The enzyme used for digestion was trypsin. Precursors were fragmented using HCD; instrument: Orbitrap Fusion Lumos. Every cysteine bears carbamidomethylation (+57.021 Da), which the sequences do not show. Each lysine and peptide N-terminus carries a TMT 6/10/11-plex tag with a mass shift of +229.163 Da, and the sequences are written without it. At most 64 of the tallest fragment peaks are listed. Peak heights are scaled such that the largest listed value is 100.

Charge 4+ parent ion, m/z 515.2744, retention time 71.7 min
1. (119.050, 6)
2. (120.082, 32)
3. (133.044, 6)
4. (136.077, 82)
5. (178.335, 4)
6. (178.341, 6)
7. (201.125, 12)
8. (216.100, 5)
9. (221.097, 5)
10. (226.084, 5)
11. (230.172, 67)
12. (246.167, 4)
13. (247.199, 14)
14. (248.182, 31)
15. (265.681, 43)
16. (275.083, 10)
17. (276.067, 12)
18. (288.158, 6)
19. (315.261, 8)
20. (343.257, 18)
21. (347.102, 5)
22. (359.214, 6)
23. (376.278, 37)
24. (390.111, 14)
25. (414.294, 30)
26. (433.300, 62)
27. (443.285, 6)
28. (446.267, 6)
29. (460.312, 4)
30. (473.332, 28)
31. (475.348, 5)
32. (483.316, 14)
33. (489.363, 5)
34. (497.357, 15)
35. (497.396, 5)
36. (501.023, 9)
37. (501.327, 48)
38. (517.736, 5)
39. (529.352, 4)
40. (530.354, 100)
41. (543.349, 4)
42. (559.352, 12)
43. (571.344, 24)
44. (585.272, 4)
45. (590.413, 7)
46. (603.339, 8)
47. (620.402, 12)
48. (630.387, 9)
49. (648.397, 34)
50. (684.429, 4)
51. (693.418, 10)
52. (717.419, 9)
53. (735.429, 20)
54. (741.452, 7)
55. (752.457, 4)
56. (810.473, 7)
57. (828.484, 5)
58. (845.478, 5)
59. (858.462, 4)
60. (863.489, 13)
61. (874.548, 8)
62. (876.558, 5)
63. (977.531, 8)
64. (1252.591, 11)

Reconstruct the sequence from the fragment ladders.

With a charge of 4+, the precursor at m/z 515.2744 amounts to 2057.068 Da as a neutral molecule.

y series from the C-terminal end, starting value H2O + H+ (19.018):
y1 376.278: +357.260 = K(+229.16)
y2 433.300: +57.022 = G
y3 530.354: +97.054 = P
y4 693.418: +163.064 = Y
Subtracting the last y ion from MH+: 1364.66 = a gap, not read here

b series read N-terminus first; origin at a proton (1.007):
b1 343.257: +342.250 = L/I with the terminal +229.16
b2 414.294: +71.037 = A
b3 501.327: +87.033 = S
b4 648.397: +147.070 = F
b5 735.429: +87.032 = S
b6 863.489: +128.060 = Q
b7 977.531: +114.042 = N
b9 1252.591: +275.060 = possibly C(+57.02) + D

Across the two ladders, b 1252.591 to the complement of y 693.418: 113.07 = L/I

So far the sequence reads LASFSQN[275.060]LYPGK, with masses in place of the unread parts. I and L are not distinguished.

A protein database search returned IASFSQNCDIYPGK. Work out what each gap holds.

C(+57.02)D weighs 275.058, for the gap of 275.060.
Whole peptide: calculated 2057.066 Da, measured 2057.068.

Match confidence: 0.99
Annotated peaks: Imm-F = 120.082; Imm-C(cam) = 133.044; Imm-Y = 136.077; int SQ = 216.100; tag ion = 230.172; y3²⁺ = 265.681; int NC = 275.083; int CD = 276.067; a1 = 315.261; b1 = 343.257; y1 = 376.278; int NCD = 390.111; b2 = 414.294; y2 = 433.300; a3 = 473.332; b3-H2O = 483.316; b3 = 501.327; y3 = 530.354; a4 = 620.402; b4-H2O = 630.387; b4 = 648.397; y4 = 693.418; b5-H2O = 717.419; b5 = 735.429; b6-H2O = 845.478; b6 = 863.489; b7 = 977.531; b9 = 1252.591